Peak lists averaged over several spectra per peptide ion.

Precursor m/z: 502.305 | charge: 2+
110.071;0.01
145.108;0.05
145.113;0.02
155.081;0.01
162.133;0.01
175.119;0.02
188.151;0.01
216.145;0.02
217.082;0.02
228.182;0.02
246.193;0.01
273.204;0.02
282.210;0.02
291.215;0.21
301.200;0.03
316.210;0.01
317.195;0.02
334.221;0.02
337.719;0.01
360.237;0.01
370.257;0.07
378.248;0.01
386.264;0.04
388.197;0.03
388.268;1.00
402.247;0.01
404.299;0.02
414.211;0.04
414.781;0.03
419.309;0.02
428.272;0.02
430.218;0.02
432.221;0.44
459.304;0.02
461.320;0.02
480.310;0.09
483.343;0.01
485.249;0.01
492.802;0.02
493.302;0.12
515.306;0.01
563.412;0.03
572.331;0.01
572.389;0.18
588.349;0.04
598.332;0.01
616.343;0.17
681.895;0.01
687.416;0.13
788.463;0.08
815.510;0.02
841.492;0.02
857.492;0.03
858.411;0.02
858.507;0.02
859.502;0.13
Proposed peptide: (+144.10)-ATDALPK(+144.10)
Conf.: very high
Could also be: none
Elemental formula: C39[13C]6H78N10[15N]2O13
Theoretical neutral mass: 1002.5953 Da
Explained intensity: 76%
Residues the ladder does not order: A4-L5
Assigned peaks:
145.108	intact tag
188.151	a1
216.145	b1
217.082	TD internal
273.204	y1-H2O
291.215	y1
317.195	b2
370.257	y2-H2O
388.268	y2
414.211	b3-H2O
432.221	b3
483.343	y3-H2O
485.249	b4-H2O
493.302	precursor-H2O^2
572.389	y4
588.349	a5
598.332	b5-H2O
616.343	b5
687.416	y5
788.463	y6

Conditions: The sample was prepared from Plasmodium falciparum. Fragmentation technique: HCD.